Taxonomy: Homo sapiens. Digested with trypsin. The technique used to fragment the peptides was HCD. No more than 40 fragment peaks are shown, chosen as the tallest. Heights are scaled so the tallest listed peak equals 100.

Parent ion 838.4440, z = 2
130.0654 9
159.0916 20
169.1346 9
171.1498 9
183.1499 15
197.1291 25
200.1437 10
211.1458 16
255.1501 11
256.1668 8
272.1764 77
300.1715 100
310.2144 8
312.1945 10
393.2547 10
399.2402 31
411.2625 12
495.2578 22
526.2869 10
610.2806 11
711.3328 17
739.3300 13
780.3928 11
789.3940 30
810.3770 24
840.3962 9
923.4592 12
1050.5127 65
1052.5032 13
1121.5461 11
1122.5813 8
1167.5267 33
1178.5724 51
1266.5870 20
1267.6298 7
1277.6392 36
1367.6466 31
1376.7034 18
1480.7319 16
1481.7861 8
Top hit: WLVVGAPLETN[Deamidated]GYQK
Match probability: 0.99
PTMs: deamidation on N11
Formula: C78H118N18O23
Mass error: +7.0 ppm
Intensity explained: 58%
Cleavages seen: 8 of 14
From protein: Integrin alpha-11 (ITGA11, Q9UKX5)
Peak labels:
  300.1715 b2
  272.1764 a2
  1050.5127 y9
  1178.5724 y11
  1277.6392 y12
  399.2402 b3
  495.2578 y4
  159.0916 imm W
  1376.7034 y13
  711.3328 y6
  211.1458 internal PL
  183.1499 internal PL-CO
  610.2806 y5
  1121.5461 y10
  256.1668 internal VVG